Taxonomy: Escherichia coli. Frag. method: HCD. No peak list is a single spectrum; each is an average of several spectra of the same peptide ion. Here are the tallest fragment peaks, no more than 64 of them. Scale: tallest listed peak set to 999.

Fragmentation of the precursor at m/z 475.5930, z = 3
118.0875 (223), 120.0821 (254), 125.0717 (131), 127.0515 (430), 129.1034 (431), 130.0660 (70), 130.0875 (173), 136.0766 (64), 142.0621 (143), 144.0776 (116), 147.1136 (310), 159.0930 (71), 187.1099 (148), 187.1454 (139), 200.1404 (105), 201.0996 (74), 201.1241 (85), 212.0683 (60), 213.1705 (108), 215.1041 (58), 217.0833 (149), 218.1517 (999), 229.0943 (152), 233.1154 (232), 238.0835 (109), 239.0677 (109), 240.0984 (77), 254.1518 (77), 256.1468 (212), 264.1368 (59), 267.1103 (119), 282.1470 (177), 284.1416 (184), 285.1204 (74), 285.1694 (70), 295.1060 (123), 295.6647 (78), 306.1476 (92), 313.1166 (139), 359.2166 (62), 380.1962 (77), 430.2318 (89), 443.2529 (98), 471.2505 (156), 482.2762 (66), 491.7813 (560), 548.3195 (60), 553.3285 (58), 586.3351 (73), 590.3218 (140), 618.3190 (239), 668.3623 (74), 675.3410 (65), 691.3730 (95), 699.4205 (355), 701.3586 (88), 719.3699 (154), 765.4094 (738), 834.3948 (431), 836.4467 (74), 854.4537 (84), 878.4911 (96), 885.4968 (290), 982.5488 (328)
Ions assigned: 129.1034 y1-H2O, 130.0875 y1-NH3, 144.0776 a1, 147.1136 y1, 159.0930 imm(W), 200.1404 y2-H2O, 201.0996 a2, 201.1241 y2-NH3, 212.0683 b2-NH3, 218.1517 y2, 229.0943 b2, 313.1166 b3-NH3, 430.2318 y4, 443.2529 y7^2, 482.2762 internal-LRPD, 491.7813 y8^2, 548.3195 y9^2, 553.3285 internal-PWLR, 586.3351 y5, 699.4205 y6, 765.4094 internal-PWLRPD, 885.4968 y7, 982.5488 y8
Sequences that fit:
1. (cam)-NGTLPWLRPDAK (confident, 99%)
Modified residues: carbamidomethylation on the N-terminus; Chemical formula: C64H101N19O18; Intensity explained: 49%; From protein: S-adenosylmethionine synthase (metK, P0A817); Residues: 155-166; Protein's organism: Escherichia coli